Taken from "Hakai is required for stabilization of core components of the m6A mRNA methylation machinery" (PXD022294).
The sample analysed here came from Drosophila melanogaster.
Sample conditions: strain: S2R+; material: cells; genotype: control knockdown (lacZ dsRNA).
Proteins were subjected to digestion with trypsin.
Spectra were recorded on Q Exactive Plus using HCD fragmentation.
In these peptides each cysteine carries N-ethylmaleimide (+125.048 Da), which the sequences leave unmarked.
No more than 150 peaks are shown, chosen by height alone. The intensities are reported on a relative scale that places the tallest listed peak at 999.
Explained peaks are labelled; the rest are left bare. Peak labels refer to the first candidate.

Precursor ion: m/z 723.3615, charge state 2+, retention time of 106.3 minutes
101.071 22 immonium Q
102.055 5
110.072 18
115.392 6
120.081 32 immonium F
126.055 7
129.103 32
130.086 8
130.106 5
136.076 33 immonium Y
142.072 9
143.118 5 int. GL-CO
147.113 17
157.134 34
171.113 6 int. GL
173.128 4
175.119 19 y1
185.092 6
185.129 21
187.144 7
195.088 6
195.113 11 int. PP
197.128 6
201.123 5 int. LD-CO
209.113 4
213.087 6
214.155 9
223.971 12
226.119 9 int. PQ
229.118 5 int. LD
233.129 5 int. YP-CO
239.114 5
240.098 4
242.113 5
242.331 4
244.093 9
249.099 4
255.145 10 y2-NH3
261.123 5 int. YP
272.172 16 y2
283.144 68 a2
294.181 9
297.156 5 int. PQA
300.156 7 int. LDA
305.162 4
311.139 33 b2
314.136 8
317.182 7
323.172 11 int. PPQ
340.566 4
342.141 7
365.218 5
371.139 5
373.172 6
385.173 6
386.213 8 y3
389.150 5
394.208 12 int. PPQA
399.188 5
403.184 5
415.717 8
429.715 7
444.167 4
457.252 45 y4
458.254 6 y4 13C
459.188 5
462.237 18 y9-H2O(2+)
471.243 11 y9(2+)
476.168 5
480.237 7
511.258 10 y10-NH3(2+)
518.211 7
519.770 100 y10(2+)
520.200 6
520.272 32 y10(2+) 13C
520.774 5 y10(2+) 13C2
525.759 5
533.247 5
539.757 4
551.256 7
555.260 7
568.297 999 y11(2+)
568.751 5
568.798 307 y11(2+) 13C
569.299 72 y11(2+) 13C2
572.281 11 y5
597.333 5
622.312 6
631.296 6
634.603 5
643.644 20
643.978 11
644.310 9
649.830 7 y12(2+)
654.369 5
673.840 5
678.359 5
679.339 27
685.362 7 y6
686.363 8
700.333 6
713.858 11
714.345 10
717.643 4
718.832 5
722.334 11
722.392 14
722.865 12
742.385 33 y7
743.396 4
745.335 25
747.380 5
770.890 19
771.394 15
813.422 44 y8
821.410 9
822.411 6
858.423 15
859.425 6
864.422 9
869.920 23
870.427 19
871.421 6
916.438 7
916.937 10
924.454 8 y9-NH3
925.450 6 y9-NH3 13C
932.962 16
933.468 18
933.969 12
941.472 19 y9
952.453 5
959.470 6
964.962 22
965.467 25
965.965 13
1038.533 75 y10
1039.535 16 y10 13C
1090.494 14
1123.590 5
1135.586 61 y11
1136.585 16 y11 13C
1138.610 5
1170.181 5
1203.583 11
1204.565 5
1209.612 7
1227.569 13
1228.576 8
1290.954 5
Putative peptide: FYPPQAGLDANPR
P(correct): 0.99
Modifications: none
Calculated monoisotopic mass: 1444.7099 Da
Precursor mass error: -1.0 ppm
Share of listed intensity explained: 70%
Bonds covered: 12 of 12
Another precursor seems to contribute: GHHADIGGITPGSM(ox)PPHSTSLAQEGAAFK/4 at m/z 722.60, with y1 = 147.113, b2 = 195.088, y2 = 294.181, y3 = 365.218, b4 = 403.184, b5 = 518.211, b6 = 631.296, b8 = 745.335, y8 = 821.410, b9 = 858.423, b10 = 959.470, y12 = 1209.612